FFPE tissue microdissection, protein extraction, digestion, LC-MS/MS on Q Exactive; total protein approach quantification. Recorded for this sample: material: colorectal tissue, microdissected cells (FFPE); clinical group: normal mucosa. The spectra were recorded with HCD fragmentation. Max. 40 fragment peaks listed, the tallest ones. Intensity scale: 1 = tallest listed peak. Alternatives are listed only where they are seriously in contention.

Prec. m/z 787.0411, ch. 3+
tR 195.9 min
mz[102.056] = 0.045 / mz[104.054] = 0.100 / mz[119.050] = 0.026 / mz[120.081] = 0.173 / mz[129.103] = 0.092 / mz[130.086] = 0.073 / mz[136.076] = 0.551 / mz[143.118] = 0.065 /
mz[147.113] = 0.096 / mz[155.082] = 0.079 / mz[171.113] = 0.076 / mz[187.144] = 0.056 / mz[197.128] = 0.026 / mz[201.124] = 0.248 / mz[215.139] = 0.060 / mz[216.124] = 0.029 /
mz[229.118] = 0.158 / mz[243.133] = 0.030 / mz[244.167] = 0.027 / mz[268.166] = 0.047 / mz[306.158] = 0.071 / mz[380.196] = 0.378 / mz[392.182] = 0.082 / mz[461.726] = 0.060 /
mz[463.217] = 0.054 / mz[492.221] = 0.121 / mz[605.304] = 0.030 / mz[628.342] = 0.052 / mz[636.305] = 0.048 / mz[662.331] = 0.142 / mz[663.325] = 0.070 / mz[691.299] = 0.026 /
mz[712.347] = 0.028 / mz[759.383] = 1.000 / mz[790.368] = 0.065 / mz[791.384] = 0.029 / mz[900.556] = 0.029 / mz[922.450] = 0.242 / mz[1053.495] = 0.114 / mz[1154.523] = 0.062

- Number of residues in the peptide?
  The peptide has 22 residues.

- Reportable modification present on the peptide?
  No.

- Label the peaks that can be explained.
  m/z 104.054: Imm-M
m/z 136.076: Imm-Y
m/z 143.118: int GI-CO
m/z 155.082: int PG
m/z 171.113: int GI
m/z 201.124: a2
m/z 229.118: b2
m/z 268.166: int PGI
m/z 306.158: y2
m/z 380.196: y7^2
m/z 392.182: b3
m/z 461.726: y8^2
m/z 463.217: b4
m/z 492.221: y4
m/z 605.304: y5
m/z 662.331: y6
m/z 691.299: b6
m/z 759.383: y7
m/z 790.368: b7
m/z 922.450: y8
m/z 1053.495: y9
m/z 1154.523: y10

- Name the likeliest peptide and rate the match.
  DLYANNVLSGGTTMYPGIADRM
ID confidence: 99%